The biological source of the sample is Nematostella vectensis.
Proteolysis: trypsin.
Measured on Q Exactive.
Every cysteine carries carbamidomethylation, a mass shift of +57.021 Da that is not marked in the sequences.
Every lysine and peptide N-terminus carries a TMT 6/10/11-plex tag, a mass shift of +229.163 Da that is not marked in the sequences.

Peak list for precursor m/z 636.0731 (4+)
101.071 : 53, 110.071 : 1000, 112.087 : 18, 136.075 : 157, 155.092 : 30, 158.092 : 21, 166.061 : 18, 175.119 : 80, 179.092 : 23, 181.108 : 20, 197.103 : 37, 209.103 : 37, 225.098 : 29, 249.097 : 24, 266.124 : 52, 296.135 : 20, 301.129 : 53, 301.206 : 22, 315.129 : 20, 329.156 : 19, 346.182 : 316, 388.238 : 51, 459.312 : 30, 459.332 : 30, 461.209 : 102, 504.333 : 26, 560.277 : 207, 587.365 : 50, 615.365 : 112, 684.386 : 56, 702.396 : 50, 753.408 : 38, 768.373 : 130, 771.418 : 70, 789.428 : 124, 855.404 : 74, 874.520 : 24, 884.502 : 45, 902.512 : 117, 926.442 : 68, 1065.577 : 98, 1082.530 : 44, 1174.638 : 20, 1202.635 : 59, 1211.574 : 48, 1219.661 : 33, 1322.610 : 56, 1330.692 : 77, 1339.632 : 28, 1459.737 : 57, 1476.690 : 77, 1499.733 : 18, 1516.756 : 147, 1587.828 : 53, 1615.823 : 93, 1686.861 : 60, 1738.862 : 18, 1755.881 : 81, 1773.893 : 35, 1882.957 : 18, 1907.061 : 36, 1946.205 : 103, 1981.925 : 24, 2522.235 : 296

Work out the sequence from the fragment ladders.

With m/z 636.0731 and charge 4+, the precursor has a neutral mass of 2540.263 Da.

y series, read from the C-terminus, beginning at water plus a proton (19.018):
y1 175.119: +156.101 = R
y3 346.182: +171.063 = a gap that could be G + N
y4 461.209: +115.027 = D
y5 560.277: +99.068 = V
y7 768.373: +208.096 = a gap that could be A + H
y8 855.404: +87.031 = S
y9 926.442: +71.038 = A
y? 1082.530: +156.088 = a gap that could be R, or G + V
y? 1211.574: +129.044 = E
y? 1339.632: +128.058 = Q
y? 1476.690: +137.058 = H
Last y ion to whole peptide (MH+): 1064.58 = a gap (residues unknown)

b ions: N-terminus first, starting mass one proton (1.007):
b1 301.206: +300.199 = A with the terminal +229.16
b2 388.238: +87.032 = S
b4 615.365: +227.127 = a gap that could be A + R, or L/I + N, or Q + V
b5 702.396: +87.031 = S
b6 789.428: +87.032 = S
b7 902.512: +113.084 = L/I
b8 1065.577: +163.065 = Y
b9 1202.635: +137.058 = H
b10 1330.692: +128.057 = Q
b11 1459.737: +129.045 = E
b12 1516.756: +57.019 = G
b13 1615.823: +99.067 = V
b14 1686.861: +71.038 = A
b15 1773.893: +87.032 = S

These singly charged ions give only part of the sequence: AS[227.127]SSLYHQEGVAS[208.096]VD[171.063]R. Each L may be isoleucine.

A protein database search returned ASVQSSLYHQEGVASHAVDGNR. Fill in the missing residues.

The gap of 227.127 is VQ, calculated 227.127.
The gap of 208.096 is HA, calculated 208.096.
The gap of 171.063 is GN, calculated 171.064.
The peptide's calculated mass is 2540.257 Da.

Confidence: 99%
Interpreted peaks: 110.071 imm. H; 346.182 y3; 560.277 y5; 136.075 imm. Y; 1516.756 b12; 768.373 y7; 789.428 b6; 902.512 b7; 615.365 b4; 461.209 y4; 1065.577 b8; 1615.823 b13; 1755.881 b15-18; 175.119 y1; 1330.692 b10; 1476.690 y14; 855.404 y8; 771.418 b6-18; 926.442 y9; 1686.861 b14; 1202.635 b9; 1459.737 b11; 1322.610 y13-17; 684.386 b5-18; 1587.828 a13; 301.129 YH internal; 101.071 imm. Q; 266.124 HQ internal; 388.238 b2; 702.396 b5; 1211.574 y12; 884.502 b7-18; 1082.530 y11; 197.103 SH-28 internal; 209.103 HA internal; 1773.893 b15; 459.312 a3; 225.098 SH internal; 1339.632 y13; 874.520 a7; 301.206 b1; 158.092 y1-17; 181.108 HA-28 internal; 1174.638 a9; 296.135 ASH internal; 315.129 QEG internal; 329.156 y3-17; 112.087 imm. R-17; 1499.733 b12-17